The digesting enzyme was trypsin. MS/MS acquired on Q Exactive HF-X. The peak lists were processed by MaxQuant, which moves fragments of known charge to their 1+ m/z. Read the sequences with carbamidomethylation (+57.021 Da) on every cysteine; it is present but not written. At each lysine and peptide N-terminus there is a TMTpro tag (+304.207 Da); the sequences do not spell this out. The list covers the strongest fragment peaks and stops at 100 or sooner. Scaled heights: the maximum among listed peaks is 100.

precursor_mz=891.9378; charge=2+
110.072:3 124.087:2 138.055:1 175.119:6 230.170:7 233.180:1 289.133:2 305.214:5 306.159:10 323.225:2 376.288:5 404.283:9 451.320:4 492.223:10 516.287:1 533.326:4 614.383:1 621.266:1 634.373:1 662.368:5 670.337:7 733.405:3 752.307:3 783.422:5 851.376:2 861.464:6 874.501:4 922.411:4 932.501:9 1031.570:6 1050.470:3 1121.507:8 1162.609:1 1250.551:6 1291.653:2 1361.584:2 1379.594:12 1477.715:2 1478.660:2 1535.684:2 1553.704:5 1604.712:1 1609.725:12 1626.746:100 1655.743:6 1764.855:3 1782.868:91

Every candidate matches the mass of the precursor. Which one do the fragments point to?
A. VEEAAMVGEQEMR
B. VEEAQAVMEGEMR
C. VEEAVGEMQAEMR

VEEAQAVMEGEMR (B). Matched fragment ions of the b and y series: 11 for A, 21 for B and 11 for C.

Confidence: 0.99
Fragment assignments: 175.119 y1; 306.159 y2; 492.223 y4; 621.266 y5; 752.307 y6; 851.376 y7; 922.411 y8; 1050.470 y9; 1121.507 y10; 1250.551 y11; 1379.594 y12; 404.283 b1; 533.326 b2; 662.368 b3; 733.405 b4; 861.464 b5; 932.501 b6; 1031.570 b7; 1162.609 b8; 1291.653 b9; 1477.715 b11; 289.133 y2-NH3; 1361.584 y12-H2O; 376.288 a1; 634.373 a3; 1782.868 prec; 305.214 whole tag